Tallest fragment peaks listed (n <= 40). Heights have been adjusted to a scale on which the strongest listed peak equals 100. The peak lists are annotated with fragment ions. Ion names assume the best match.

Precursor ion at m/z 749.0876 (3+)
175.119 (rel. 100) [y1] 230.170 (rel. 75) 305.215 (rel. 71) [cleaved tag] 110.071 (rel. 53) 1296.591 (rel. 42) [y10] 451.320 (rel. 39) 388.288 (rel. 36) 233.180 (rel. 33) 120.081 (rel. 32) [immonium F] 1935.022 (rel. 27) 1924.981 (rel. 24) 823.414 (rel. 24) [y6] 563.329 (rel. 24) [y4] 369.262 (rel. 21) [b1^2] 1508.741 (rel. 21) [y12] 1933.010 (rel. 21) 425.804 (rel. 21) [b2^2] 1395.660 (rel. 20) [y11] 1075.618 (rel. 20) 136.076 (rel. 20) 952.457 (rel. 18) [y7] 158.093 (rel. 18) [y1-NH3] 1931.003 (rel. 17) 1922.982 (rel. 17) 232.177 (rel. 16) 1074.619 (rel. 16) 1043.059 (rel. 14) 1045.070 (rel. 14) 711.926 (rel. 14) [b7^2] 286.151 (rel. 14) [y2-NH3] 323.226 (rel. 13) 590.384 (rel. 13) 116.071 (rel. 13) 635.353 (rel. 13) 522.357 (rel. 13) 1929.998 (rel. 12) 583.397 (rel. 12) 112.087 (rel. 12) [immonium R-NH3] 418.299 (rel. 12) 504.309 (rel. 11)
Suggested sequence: (+304.21)-K(+304.21)LVSQEEMEFIQR
Chance of being right: 99%
PTMs: a TMTpro tag on the N-terminus and a TMTpro tag on K1; Monoisotopic mass: 2244.2433 Da; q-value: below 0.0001; Source protein: Alpha-ketoglutarate dehydrogenase component 4 (KGD4, P82909); Protein positions: 87-99; Species: Homo sapiens; Measured neutral mass: 2244.241 Da; Order taken from the database: S4-E6, M8-E9, F10-Q12

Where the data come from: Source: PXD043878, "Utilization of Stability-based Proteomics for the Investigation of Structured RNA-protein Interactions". This sample is of Homo sapiens origin. Sample conditions: strain: LNCaP; material: nuclear lysate. Digest: trypsin. Instrument: Orbitrap Exploris 480, HCD.